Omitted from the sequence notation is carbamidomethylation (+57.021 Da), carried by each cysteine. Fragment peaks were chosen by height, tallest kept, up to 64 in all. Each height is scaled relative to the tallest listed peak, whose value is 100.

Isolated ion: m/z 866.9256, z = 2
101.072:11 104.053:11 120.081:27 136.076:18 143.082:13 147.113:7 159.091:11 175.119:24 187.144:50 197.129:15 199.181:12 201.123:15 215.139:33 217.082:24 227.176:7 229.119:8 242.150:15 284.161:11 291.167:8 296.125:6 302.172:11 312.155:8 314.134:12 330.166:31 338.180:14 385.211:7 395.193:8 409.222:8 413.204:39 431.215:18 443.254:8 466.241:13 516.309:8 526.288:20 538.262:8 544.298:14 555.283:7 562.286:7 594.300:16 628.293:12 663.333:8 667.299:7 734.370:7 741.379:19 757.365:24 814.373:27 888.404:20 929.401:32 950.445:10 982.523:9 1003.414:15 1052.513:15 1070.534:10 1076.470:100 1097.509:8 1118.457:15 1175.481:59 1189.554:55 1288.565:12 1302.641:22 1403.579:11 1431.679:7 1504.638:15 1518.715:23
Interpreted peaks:
- 120.081: imm(F)
- 136.076: imm(Y)
- 175.119: y1+
- 187.144: a2+
- 197.129: b2-H2O+
- 199.181: int LI-CO
- 215.139: b2+
- 217.082: int SE
- 227.176: int LI
- 284.161: b3-H2O+
- 302.172: b3+
- 312.155: int LSE-H2O
- 330.166: int LSE
- 338.180: y2+
- 409.222: y3+
- 413.204: b4-H2O+
- 431.215: b4+
- 526.288: b5-H2O+
- 538.262: y4+
- 544.298: b5+
- 667.299: y5+
- 814.373: y6+
- 929.401: y7+
- 1076.470: y8+
- 1189.554: y9+
- 1302.641: y10+
- 1431.679: y11+
- 1518.715: y12+
Assignment: TLSELIFDFEEAYR - 99%
Modified residues: none | Molecular formula: C80H117N17O26 | Theoretical neutral mass: 1731.8356 Da | Error: +0.6 ppm | Explained intensity: 59% | Bonds covered: 12 of 13 | From protein: Vasohibin 1 (VASH1, A0A8V0XS65) | Taxon: Gallus gallus
Likely co-fragmented peptide: VTDSTLQNQVWDIFSEATGDVSGK (3+), giving y1+ 147.113, b2+ 201.123, y3+ 291.167, y6+ 562.286, y7+ 663.333, y8+ 734.370, y10+ 950.445, y11+ 1097.509

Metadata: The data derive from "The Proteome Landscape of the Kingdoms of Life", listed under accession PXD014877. A survey of the proteomes of about 100 taxonomically diverse organisms from all kingdoms of life (bacteria, archaea, protists, fungi, plants, animals), measured with one standardized workflow using a microstructured chromatography column. Eukaryotic digests were split into 8 high-pH reversed-phase fractions, while prokaryotes were measured as single runs. The data are used to compare proteome composition across species and to train peptide property prediction. Recorded for this sample: organism: Gallus gallus; fraction: high-pH fraction 7. Enzyme: trypsin. The peptide ions were fragmented by HCD; the mass spectrometer was Q Exactive.